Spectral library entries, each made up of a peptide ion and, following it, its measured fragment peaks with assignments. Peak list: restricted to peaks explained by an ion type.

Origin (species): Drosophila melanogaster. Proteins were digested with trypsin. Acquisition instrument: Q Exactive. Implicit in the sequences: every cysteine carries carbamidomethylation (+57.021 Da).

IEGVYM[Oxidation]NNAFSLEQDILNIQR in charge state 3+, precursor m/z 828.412
101.070	11 = imm(Q);
102.055	17 = imm(E);
120.081	51 = imm(F);
136.076	36 = imm(Y);
173.128	18 = int. SL-CO;
175.119	34 = y1;
183.112	7 = int. SL-H2O;
187.072	8 = int. EG;
201.123	17 = int. SL;
215.140	14 = a2;
242.150	8 = int. IQ;
243.133	39 = b2;
300.155	23 = b3;
303.176	27 = y2;
330.167	8 = int. SLE;
416.261	14 = y3;
530.305	78 = y4;
562.284	9 = b5;
643.390	100 = y5;
709.332	8 = b6;
756.468	29 = y6;
871.498	99 = y7;
937.401	14 = b8;
999.546	45 = y8;
1008.446	24 = b9;
1128.585	46 = y9
Posterior probability: 0.99

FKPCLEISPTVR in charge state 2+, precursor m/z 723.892
175.119	6 = y1;
185.092	2 = int. SP;
258.090	12 = int. PC;
276.171	4 = b2;
371.171	6 = int. PCL;
559.320	8 = y5;
672.401	7 = y6;
801.438	9 = y7;
914.525	11 = y8;
1074.548	10 = y9;
1171.612	100 = y10
Posterior probability: 0.99